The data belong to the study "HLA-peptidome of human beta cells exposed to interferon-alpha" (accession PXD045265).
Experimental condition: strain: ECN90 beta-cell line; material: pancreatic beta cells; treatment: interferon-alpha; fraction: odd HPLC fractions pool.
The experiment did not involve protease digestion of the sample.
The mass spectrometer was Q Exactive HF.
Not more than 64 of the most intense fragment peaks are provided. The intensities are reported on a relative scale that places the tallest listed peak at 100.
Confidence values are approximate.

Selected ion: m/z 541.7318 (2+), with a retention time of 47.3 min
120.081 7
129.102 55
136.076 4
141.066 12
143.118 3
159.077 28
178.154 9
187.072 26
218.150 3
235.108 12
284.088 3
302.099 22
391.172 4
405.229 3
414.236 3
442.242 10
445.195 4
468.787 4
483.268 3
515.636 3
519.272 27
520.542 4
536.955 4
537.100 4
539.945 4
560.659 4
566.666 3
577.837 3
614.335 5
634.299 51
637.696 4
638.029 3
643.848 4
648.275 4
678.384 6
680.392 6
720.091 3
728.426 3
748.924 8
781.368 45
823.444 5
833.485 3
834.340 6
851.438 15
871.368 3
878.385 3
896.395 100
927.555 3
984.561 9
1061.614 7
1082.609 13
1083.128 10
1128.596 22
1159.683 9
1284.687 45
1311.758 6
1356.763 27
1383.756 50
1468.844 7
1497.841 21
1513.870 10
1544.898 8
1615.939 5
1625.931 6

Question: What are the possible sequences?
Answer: GEDFDNRMV, probability 99%

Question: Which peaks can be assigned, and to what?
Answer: 120.081 imm(F), 159.077 a2, 187.072 b2, 284.088 b3-H2O, 302.099 b3, 405.229 y3, 519.272 y4, 634.299 y5, 781.368 y6, 834.340 b7, 878.385 y7-H2O, 896.395 y7

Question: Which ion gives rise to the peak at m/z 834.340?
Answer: That's b7 at m/z 834.340, in other words the first 7 residues (GEDFDNR), charge 1+.

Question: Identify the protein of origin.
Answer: Heat shock-related 70 kDa protein 2 (HSPA2, P54652), residues 233 to 241 (not unique: other genes encoding it, 1).

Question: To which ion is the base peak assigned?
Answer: The annotation at m/z 896.395 is y7, which stands for the last 7 residues (DFDNRMV), charge 1+.

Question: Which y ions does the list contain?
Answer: y3, y4, y5, y6 and y7.